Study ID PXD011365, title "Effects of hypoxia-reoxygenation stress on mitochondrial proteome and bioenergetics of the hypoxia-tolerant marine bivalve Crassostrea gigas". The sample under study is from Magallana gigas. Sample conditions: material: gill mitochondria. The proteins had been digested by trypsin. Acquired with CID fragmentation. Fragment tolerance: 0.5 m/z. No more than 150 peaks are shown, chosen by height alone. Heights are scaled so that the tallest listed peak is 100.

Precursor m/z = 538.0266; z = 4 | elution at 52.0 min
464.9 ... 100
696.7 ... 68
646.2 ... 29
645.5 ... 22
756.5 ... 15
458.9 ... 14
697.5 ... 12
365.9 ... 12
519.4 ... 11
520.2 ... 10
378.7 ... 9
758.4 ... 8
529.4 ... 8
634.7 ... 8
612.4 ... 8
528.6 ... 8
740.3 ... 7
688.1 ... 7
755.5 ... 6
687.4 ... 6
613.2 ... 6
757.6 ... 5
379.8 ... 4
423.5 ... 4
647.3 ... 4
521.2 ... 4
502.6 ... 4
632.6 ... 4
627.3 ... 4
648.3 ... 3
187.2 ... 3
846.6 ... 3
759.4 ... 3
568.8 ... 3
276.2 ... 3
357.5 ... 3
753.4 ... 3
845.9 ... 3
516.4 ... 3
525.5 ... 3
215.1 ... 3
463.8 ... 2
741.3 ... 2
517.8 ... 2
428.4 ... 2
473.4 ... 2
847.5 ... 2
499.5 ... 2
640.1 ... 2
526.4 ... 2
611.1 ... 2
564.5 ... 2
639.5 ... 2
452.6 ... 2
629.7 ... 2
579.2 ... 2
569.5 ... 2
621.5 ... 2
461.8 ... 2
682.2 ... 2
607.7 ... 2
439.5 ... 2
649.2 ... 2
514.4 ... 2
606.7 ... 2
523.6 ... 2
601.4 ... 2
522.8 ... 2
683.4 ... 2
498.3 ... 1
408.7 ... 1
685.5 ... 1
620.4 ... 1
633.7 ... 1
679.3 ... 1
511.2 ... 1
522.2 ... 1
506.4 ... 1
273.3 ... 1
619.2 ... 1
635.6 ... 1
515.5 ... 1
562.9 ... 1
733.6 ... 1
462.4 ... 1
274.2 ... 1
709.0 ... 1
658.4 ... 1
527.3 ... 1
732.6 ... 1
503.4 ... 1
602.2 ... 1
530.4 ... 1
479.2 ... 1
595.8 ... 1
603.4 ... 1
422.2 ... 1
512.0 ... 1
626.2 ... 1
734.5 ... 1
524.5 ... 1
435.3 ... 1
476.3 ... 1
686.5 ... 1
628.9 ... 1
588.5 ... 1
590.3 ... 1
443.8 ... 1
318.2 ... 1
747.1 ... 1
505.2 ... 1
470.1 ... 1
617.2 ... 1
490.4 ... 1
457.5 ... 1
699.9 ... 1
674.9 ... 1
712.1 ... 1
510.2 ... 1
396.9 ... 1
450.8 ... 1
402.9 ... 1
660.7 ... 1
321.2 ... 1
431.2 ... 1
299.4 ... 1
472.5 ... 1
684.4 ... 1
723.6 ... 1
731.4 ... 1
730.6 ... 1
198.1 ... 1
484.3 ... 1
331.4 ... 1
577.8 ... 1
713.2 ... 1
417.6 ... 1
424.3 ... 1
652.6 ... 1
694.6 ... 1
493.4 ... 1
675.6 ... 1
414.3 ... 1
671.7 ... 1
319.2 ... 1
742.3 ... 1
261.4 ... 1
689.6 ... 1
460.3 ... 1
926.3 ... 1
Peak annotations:
a2 187.2
b2 215.1
y13(3+) 464.9
y9(2+) 519.4
y10(2+) 568.8
y11(2+) 612.4
b5-18 627.3
y13(2+) 696.7
b6 758.4
b6 isotope 759.4
y15(2+) 845.9
Rank 1: TLDEWLPASVDM[+15.9949]KPSTSKK
Confidence: 0.99
Molecular formula: C94H153N23O32S; Monoisotopic mass: 2148.0773 Da; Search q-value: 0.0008; Order not fixed by the main ion series: T1-L2, D3-E4, W5-L6, P7-A8, D11-K19